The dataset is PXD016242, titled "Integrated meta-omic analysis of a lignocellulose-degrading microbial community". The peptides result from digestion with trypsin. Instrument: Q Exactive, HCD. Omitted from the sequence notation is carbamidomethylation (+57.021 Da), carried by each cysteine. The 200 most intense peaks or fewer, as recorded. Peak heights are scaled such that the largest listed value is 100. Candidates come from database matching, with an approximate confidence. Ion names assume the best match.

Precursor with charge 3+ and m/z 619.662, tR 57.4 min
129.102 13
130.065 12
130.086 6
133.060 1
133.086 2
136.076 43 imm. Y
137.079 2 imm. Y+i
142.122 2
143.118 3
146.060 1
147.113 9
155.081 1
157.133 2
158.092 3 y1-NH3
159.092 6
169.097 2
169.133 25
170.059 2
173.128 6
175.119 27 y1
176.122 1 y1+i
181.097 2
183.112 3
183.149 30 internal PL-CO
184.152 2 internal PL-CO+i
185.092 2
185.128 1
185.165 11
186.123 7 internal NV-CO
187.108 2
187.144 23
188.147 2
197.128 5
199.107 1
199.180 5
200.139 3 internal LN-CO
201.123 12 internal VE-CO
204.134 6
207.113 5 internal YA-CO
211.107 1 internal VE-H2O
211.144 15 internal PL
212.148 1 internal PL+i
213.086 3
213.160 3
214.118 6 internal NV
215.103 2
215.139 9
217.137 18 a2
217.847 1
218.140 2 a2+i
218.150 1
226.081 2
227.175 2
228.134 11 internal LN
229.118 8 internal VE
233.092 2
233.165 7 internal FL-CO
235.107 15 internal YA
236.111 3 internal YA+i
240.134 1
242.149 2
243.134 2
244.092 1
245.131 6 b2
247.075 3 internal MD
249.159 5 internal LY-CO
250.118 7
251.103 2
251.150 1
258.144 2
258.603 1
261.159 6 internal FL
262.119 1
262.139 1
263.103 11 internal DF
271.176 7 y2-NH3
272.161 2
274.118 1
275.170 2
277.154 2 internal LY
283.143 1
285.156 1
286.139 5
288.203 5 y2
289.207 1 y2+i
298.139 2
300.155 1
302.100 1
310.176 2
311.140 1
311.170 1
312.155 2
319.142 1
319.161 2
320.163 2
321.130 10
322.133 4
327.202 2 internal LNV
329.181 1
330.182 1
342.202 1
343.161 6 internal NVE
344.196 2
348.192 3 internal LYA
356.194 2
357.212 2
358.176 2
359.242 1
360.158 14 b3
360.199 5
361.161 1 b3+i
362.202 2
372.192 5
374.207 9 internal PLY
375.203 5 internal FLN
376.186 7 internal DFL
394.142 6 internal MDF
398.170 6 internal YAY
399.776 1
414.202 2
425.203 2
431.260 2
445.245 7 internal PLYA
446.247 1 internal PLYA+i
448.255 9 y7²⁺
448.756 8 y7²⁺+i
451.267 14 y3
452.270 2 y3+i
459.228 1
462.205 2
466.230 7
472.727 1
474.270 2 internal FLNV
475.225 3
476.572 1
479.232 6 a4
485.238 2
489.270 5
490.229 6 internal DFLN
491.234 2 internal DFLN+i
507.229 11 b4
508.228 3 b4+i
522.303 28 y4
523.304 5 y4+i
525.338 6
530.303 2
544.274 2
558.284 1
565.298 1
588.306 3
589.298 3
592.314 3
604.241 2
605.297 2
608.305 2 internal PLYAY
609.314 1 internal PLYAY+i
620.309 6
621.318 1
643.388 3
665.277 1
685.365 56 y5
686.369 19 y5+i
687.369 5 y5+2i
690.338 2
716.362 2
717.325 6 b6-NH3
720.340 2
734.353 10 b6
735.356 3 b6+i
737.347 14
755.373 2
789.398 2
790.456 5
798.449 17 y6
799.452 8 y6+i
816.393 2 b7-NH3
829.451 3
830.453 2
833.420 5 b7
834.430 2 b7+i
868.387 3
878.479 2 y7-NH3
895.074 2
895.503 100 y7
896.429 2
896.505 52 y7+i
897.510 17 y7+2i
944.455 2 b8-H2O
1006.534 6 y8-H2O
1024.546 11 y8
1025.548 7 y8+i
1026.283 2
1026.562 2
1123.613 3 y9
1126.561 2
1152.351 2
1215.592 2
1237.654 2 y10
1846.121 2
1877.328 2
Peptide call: LMDFLNVEPLYAYIR
How sure: 0.90
Chemical formula: C88H133N19O23S | Calculated monoisotopic mass: 1855.9542 Da | Explained intensity: 67% | Source protein: Cysteine--tRNA ligase (cysS, B5Y8V4) | Location: 98-112 | Organism: Coprothermobacter proteolyticus | Precursor neutral mass: 1855.964 Da